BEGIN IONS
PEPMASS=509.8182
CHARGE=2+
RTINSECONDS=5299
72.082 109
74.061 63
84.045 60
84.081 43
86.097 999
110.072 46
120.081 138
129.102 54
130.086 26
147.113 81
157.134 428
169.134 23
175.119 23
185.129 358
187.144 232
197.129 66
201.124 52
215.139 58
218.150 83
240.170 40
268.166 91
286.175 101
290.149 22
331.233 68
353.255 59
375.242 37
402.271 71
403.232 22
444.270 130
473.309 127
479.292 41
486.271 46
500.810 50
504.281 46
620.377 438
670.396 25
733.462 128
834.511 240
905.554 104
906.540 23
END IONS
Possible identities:
- LATLFAALAK (confidence 0.99)
PTMs: none
Chemical formula: C49H83N11O12
Precursor mass error: -0.4 ppm
Bonds covered: 9 of 9
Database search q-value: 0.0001
Observed mass: 1017.622 Da
Order not fixed by the main ion series: none
What each peak is: 86.097 -> L/I immonium; 620.377 -> y6; 157.134 -> a2; 185.129 -> b2; 834.511 -> y8; 187.144 -> int(TL-CO); 120.081 -> F immonium; 444.270 -> y9-H2O(2+); 733.462 -> y7; 473.309 -> y5; 905.554 -> y9; 286.175 -> b3; 268.166 -> b3-H2O; 218.150 -> y2; 147.113 -> y1; 402.271 -> y4; 331.233 -> y3; 197.129 -> int(TL-H2O); 74.061 -> T immonium; 215.139 -> int(TL); 129.102 -> y1-H2O; 201.124 -> y2-NH3; 500.810 -> prec-H2O(2+); 84.081 -> K-NH3 immonium; 130.086 -> y1-NH3; 670.396 -> b7-H2O; 403.232 -> int(LFAA); 290.149 -> int(FAA)

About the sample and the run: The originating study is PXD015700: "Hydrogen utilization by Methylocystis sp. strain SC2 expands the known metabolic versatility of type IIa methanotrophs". Sample source (organism): Methylocystis hydrogenophila. Sample details: strain: SC2; material: cells. The protease here was trypsin. Spectrometer: Q Exactive.